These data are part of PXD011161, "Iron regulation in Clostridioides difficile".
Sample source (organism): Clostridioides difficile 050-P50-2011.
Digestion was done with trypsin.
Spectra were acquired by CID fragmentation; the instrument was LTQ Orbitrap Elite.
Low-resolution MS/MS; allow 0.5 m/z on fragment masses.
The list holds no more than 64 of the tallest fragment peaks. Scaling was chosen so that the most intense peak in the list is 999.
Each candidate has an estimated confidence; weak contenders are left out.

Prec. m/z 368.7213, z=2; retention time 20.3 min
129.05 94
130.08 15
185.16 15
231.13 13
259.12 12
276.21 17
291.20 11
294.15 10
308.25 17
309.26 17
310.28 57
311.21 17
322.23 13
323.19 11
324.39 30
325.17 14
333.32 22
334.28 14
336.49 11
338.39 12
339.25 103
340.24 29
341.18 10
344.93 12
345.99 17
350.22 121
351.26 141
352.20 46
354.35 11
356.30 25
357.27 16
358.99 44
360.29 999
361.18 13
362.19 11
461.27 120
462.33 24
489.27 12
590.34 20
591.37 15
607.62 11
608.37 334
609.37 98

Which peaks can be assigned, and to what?
- y(5), 461.27
- y(6) +F, 608.37
- b(3) +KFG, 333.32
- y(1)-H2O, 129.05
- y(5) iso1, 462.33
- y(6) iso1, 609.37

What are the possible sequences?
1. KFGLSGK, high